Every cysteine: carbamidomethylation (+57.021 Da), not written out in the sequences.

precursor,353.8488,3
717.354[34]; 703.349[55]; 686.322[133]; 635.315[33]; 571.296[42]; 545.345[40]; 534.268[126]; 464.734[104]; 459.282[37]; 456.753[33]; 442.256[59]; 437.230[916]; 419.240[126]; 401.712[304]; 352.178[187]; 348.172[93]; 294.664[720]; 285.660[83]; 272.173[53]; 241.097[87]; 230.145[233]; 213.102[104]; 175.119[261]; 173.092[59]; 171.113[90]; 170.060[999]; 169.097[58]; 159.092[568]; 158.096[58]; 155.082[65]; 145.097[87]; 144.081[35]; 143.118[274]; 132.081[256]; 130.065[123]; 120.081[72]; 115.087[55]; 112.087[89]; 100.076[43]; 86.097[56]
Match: WAVDEGARR [0.99]
Modified residues: none | Elemental formula: C45H70N16O14 | Calculated monoisotopic mass: 1058.5257 Da | Precursor error: -1.1 ppm | Bonds covered: 6 of 8 | Protein: Stress-inducible protein putative adenine nucleotide-binding domain (FRAAL4243, Q0RHY8) | Protein positions: 16-24 | Neutral mass: 1058.525 Da | Order taken from the database: G6-R8
Fragment ions: y1 at 175.119, y4 at 459.282, y4^2 at 230.145, y5^2 at 294.664, y6 at 703.349, y6^2 at 352.178, y7^2 at 401.712, y8^2 at 437.230, y4-17 at 442.256, y5-17 at 571.296, y5-18^2 at 285.660, y6-17 at 686.322, precursor-17^3 at 348.172, int(AV-28) at 143.118, int(AV) at 171.113, imm(R-17) at 112.087, imm(W) at 159.092

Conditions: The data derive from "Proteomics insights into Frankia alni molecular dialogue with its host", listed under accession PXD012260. The material is from Frankia alni ACN14a. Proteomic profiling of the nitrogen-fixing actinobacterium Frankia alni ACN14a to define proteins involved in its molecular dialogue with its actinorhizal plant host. Experimental condition: strain: ACN14a. Proteins were cut into peptides with trypsin. Source instrument: Q Exactive.